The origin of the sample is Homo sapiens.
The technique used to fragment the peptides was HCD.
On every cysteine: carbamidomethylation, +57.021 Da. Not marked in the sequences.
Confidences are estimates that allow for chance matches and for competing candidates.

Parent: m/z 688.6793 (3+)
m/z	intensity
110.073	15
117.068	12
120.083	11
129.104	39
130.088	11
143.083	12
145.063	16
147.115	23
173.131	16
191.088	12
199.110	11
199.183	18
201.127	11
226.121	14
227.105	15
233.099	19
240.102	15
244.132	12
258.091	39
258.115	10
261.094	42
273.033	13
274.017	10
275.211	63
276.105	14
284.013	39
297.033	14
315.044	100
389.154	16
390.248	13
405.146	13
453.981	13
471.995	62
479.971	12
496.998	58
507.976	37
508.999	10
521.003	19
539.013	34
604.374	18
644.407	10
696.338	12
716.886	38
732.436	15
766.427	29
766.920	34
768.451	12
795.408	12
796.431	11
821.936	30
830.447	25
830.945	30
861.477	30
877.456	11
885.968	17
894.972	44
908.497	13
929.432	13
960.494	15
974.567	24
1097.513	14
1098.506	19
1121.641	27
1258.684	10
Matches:
1. GSMEQVSSHFLEQTLDKK, 0.99
Mods: none
Mass error: +8.1 ppm
Matched intensity: 44%
Backbone bonds with an ion: 13 of 17
Protein: Integrator complex subunit 4 (INTS4, Q96HW7)
Residues: 307-324
Precursor neutral mass: 2063.016 Da
Order not shown by the fragments: G1-S2, T14-D16
Fragment annotation: 147.12 -> y1 +K, 275.21 -> y2 +K, 604.37 -> y5 +TLD, 732.44 -> y6 +Q, 861.48 -> y7 +E, 974.57 -> y8 +L, 1121.64 -> y9 +F, 1258.68 -> y10 +H, 716.89 -> y12^2 +SS, 766.43 -> y13^2 +V, 830.45 -> y14^2 +Q, 894.97 -> y15^2 +E, 960.49 -> y16^2 +M, 145.06 -> b2 +GS, 276.11 -> b3 +M, 405.15 -> b4 +E, 129.10 -> y1-H2O, 130.09 -> y1-NH3, 821.94 -> y14-NH3^2, 885.97 -> y15-H2O^2, 258.09 -> b3-H2O, 117.07 -> a2, 389.15 -> int(MEQ), 110.07 -> imm(H), 120.08 -> imm(F), 830.95 -> y14^2 isotope